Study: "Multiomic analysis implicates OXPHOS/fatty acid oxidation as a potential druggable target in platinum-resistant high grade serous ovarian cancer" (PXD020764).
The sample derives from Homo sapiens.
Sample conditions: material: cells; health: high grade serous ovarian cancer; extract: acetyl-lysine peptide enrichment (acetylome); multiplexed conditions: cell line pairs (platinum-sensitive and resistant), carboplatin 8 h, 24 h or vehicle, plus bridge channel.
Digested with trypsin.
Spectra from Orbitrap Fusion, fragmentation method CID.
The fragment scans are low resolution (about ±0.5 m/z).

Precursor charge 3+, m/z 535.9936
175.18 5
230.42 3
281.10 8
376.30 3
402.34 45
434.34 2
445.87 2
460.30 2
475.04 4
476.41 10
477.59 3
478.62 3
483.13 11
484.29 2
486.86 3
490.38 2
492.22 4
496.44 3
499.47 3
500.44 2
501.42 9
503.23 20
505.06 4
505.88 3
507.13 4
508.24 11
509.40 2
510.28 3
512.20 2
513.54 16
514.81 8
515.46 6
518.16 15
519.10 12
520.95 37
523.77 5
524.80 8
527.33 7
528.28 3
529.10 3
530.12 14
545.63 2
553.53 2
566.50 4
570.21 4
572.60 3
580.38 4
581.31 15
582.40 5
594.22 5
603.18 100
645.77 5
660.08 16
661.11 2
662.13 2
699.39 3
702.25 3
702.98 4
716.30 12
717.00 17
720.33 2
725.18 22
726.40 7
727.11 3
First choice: (tmt)-GDVPTK(ac)RPPVLR (0.98)
Modifications: a TMT 6/10/11-plex tag on the N-terminus and acetylation on K6 | Elemental formula: C69[13C]4H125N20[15N]O19 | Calculated monoisotopic mass: 1604.9565 Da | Share of listed intensity explained: 41% | Bond coverage: 6 of 11 | Protein: Large ribosomal subunit protein eL8 (RPL7A, P62424) | Residues: 126-137 | Organism: Homo sapiens | Neutral mass: 1604.959 Da | Stretches of unproven order: G1-D2, P4-T5, K6-R7, P8-V10
Ions assigned: y(1) at 175.18, b(2) at 402.34, b(3) at 501.42, b(7)^2 at 513.54, p-H2O^3 at 530.12, y(5) at 581.31, y(5)+i at 582.40, y(10)^2 at 603.18, b(10)^2 at 660.08, b(5) at 699.39